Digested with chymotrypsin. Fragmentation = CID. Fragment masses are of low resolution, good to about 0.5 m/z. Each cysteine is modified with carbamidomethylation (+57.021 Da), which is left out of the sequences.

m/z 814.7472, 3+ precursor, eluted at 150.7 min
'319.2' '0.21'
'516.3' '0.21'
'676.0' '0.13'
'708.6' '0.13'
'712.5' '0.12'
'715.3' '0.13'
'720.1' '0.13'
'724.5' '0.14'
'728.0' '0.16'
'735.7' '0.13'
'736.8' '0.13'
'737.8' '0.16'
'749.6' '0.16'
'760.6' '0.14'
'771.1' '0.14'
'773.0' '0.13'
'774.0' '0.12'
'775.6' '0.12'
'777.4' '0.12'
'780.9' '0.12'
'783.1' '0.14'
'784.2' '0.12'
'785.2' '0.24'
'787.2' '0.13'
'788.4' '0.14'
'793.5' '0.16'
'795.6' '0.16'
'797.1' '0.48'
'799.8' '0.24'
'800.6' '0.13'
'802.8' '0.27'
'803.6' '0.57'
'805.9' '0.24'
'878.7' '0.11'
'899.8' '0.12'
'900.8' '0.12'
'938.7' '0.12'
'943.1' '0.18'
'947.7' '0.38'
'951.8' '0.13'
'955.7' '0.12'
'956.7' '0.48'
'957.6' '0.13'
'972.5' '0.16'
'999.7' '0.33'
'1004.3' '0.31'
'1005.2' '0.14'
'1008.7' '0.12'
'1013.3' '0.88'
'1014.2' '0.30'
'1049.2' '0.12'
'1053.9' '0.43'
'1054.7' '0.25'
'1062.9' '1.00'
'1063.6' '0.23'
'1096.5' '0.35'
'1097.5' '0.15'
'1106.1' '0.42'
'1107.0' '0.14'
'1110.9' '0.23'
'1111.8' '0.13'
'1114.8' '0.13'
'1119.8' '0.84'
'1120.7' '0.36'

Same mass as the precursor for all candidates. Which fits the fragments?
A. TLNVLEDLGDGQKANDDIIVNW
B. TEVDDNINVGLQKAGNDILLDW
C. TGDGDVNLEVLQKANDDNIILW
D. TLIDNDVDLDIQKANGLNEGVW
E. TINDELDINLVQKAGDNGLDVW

Answer: A
Matched fragment ions of the b and y series: 12 for A, 8 for B, 4 for C, 6 for D and 6 for E.

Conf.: 99%
Fragment matches:
m/z 319.2: y2
m/z 728.0: b14 2+
m/z 773.0: y14 2+
m/z 785.2: b15 2+ or b7
m/z 947.7: b18-H2O 2+
m/z 951.8: y17 2+
m/z 956.7: b18 2+
m/z 1013.3: b19 2+
m/z 1062.9: b20 2+
m/z 1114.8: y20 2+
m/z 1119.8: b21 2+